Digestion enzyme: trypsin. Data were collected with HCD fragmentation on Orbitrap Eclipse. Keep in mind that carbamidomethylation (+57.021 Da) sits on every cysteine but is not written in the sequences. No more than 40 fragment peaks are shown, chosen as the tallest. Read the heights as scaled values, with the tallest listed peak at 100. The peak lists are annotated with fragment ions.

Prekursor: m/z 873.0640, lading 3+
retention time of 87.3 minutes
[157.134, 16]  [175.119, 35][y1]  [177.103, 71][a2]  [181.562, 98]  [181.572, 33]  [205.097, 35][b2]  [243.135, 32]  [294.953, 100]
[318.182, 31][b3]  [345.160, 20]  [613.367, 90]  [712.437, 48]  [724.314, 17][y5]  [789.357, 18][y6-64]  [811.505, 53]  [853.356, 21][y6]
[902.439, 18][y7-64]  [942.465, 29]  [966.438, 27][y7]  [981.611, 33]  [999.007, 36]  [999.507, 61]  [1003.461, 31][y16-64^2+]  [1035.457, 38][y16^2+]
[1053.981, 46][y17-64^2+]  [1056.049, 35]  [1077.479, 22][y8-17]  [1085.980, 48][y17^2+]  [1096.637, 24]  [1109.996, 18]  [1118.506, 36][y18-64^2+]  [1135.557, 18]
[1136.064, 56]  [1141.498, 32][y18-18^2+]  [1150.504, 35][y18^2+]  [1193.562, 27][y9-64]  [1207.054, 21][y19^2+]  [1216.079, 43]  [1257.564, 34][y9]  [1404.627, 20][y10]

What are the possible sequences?
GFLETGNLEDHFYQLEM(+15.99)ELCR (confidence 99%)

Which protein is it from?
V-type proton ATPase subunit d (VMA6, P32366), residues 277 to 297.